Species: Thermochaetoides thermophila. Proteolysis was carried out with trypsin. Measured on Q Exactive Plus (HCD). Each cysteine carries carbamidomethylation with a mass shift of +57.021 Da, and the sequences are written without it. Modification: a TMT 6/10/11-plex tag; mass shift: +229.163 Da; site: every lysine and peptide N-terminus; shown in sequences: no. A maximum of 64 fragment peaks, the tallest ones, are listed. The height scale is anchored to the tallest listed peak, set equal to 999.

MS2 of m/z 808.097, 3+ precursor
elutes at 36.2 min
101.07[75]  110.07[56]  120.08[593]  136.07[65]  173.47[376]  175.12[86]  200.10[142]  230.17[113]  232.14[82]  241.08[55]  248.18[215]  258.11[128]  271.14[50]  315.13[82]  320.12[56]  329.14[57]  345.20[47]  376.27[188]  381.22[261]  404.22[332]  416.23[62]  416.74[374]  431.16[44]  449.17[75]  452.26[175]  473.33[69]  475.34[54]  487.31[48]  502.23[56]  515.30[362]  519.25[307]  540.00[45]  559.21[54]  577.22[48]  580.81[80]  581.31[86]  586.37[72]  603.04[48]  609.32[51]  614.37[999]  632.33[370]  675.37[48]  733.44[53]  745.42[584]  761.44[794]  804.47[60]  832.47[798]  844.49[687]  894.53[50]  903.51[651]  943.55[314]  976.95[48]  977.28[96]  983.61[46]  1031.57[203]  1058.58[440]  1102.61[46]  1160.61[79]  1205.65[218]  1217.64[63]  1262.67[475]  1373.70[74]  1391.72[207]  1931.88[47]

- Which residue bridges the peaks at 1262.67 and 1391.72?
  With a residue mass of 129.04, glutamate (E) matches the gap of 129.05.

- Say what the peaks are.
  - y1+, 175.12
- y2+, 232.14
- y4+, 404.22
- y5+, 519.25
- y6+, 632.33
- y7+, 745.42
- y8+, 844.49
- y9+, 943.55
- y10+, 1058.58
- y11+, 1205.65
- y12+, 1262.67
- y13+, 1391.72
- b1+, 345.20
- b2+, 416.23
- b3+, 515.30
- b4+, 614.37
- b5+, 761.44
- b6+, 832.47
- b7+, 903.51
- b8+, 1031.57
- b9+, 1160.61
- b10+, 1217.64
- y5-NH3+, 502.23
- y13-H2O+, 1373.70
- a3+, 487.31
- a4+, 586.37
- a5+, 733.44
- int(AQ), 200.10
- int(QE), 258.11
- int(AAQ), 271.14
- int(QEG), 315.13
- int(GFD), 320.12
- int(AQE), 329.14
- int(EGFD), 449.17
- immonium Q, 101.07
- immonium F, 120.08
- tag ion, 230.17

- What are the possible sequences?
  DAVVFAAQEGFDVVLIDTAGR
Chance of being right: 0.99
Close rivals: none

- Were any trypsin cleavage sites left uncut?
  Missed sites: 0.

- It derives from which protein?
  Serine/threonine-protein kinase MEC1 (CTHT_0014570, G0S1R8, Chaetomium thermophilum), residues 521 to 541.

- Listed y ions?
  y1, y2, y4, y5, y6, y7, y8, y9, y10, y11, y12 and y13.